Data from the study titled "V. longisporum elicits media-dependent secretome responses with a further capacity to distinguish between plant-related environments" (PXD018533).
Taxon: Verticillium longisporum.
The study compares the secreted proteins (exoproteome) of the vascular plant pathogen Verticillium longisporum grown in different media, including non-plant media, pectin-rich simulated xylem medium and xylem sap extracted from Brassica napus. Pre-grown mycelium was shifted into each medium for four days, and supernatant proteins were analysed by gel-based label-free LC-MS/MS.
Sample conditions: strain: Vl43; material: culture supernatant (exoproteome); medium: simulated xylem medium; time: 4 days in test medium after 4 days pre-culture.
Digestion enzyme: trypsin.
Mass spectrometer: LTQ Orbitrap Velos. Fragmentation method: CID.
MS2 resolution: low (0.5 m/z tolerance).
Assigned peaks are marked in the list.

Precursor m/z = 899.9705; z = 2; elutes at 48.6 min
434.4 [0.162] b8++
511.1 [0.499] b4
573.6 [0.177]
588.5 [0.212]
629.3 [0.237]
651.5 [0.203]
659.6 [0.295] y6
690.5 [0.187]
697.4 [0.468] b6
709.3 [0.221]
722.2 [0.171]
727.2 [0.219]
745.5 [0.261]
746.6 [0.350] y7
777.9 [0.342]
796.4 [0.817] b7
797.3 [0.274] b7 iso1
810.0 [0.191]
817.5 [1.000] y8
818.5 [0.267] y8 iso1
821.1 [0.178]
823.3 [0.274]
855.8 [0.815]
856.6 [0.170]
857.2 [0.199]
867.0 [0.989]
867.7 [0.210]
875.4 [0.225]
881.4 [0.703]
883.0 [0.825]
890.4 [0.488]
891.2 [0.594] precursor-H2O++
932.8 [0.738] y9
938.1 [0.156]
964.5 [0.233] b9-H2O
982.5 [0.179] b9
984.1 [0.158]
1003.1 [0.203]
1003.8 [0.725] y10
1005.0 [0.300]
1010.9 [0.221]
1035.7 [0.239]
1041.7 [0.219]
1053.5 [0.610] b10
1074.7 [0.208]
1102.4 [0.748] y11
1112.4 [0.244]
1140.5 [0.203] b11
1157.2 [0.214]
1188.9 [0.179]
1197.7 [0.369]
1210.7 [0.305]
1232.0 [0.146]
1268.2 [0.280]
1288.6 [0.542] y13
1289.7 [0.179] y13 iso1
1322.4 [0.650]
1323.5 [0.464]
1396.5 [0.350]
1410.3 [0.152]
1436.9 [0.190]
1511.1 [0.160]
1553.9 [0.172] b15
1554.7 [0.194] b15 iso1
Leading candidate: (+27.99)-HVVFGEVADASSLNVVK, likely